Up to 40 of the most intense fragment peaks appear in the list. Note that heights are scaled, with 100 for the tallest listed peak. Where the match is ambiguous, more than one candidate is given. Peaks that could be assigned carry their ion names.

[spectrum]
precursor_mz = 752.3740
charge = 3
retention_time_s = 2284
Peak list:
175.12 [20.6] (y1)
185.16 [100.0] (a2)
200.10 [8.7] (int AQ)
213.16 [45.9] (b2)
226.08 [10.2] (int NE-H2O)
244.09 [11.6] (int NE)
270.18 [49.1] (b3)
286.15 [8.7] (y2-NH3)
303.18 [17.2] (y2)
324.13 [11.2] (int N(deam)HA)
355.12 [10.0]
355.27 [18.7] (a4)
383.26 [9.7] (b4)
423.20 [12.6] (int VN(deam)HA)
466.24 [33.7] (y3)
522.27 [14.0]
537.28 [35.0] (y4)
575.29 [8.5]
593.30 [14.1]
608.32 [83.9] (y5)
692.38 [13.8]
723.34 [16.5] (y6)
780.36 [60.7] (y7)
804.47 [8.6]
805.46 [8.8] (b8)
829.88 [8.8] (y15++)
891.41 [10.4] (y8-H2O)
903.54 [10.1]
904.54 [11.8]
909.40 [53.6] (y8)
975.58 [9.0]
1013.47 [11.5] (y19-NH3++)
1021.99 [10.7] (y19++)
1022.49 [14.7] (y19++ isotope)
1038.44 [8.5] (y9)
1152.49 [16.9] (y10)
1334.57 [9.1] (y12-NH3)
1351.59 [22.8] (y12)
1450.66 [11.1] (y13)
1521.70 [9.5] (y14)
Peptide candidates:
* VLGLVN(deam)HAVAQNEEGDAAYQR: 0.98
Formula: C96H151N29O34; From protein: Enoyl-CoA hydratase domain-containing protein 2, mitochondrial (ECHDC2, Q86YB7); Residues: 203-223; Species: Homo sapiens; Measured neutral mass: 2254.100 Da

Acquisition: Organism(s): Homo sapiens. Fragmentation type: HCD.